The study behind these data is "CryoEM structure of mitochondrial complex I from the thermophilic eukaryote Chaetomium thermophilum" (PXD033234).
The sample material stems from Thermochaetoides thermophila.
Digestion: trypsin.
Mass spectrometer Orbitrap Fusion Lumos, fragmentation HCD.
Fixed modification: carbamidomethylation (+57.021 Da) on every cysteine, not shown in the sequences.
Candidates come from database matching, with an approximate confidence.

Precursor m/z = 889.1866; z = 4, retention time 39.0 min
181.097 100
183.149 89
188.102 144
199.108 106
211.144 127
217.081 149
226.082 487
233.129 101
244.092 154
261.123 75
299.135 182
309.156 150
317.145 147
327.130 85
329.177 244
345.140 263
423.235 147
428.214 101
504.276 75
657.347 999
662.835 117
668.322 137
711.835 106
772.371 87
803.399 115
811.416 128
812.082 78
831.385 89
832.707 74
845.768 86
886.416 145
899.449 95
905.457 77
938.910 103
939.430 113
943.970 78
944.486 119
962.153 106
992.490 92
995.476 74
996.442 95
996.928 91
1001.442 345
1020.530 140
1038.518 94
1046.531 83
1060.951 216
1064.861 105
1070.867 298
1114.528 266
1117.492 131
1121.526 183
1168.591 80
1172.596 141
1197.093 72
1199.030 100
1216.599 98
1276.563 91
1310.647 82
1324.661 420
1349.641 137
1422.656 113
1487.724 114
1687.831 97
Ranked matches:
1. (ac)-SNTPTQTYQFPSKTVKTDYPLIDNDPHFTR - 90%
Error: +0.3 ppm | Matched intensity: 54% | Cleavages seen: 11 of 29 | Taxon: Chaetomium thermophilum | Precursor neutral mass: 3552.717 Da
Peak labels: 657.347 is y5 | 226.082 is b2-H2O | 1324.661 is y11 | 1001.442 is y8 | 1114.528 is y9 | 345.140 is b3 | 329.177 is y5 2+ | 244.092 is b2 | 217.081 is internal TD | 423.235 is y3 | 317.145 is a3 | 886.416 is y7 | 1172.596 is y20 2+ | 668.322 is internal PLIDND | 211.144 is internal PL | 662.835 is y11 2+ | 1487.724 is y12 | 199.108 is internal TP | 233.129 is internal YP-CO | 428.214 is internal TPTQ | 181.097 is internal TP-H2O | 183.149 is internal PL-CO | 772.371 is y6 | 327.130 is b3-H2O | 261.123 is internal YP
Apparently also in the isolation window: TITLEVESSDTIENVK (2+, m/z 889.46): 905.457 is y8 | 992.490 is y9 | 1121.526 is y10 | 1349.641 is y12